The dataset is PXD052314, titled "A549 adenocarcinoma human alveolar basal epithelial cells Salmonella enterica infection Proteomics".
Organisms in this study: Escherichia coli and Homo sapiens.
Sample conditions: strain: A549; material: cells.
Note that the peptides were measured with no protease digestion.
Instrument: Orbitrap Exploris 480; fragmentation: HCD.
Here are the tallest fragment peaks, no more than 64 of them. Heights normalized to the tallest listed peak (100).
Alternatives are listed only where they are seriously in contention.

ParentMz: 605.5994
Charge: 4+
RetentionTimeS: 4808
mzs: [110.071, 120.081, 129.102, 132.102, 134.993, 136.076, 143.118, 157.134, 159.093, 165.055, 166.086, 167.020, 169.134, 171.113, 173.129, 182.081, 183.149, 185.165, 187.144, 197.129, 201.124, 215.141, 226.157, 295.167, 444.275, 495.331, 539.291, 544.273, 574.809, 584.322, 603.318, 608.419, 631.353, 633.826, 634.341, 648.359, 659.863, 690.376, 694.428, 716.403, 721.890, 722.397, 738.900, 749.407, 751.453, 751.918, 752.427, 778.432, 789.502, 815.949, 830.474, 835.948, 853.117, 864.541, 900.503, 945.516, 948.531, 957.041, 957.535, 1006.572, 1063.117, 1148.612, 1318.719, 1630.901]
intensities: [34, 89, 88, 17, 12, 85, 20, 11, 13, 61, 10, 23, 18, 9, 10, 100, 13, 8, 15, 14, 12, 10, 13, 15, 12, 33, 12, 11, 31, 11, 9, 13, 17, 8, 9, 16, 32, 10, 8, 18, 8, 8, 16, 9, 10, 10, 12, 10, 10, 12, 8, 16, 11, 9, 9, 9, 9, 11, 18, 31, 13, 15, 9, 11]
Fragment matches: y1 +Y at 182.081 | y2 +L at 295.167 | b2 +PV at 197.129 | b8 at 948.531 | b9++ +E at 539.291 | b10 +A at 1148.612 | b10++ at 574.809 | b11++ +L at 631.353 | b12 +G at 1318.719 | b12++ at 659.863 | b13++ +I at 716.403 | b14++ +A at 751.918 | b15 +Q at 1630.901 | b15++ at 815.949 | b18++ +PKG at 957.041 | b19++ +V at 1006.572 | b20++ +L at 1063.117 | b4-H2O at 444.275 | a2 at 169.134 | internal LG-CO at 143.118 | internal LG at 171.113 | internal PK at 226.157 | internal PKGVL at 495.331 | imm. H at 110.071 | imm. F at 120.081 | imm. Y at 136.076 | b18++ iso1 at 957.535
Candidates:
  PVKHPELFEALGIAQPKGVLLY | 0.99
Calculated mass: 2418.3675 Da | Precursor mass error: +0.4 ppm | Share of listed intensity explained: 56% | Species: Homo sapiens | Order taken from the database: P1-V2, K3-F8, P16-G18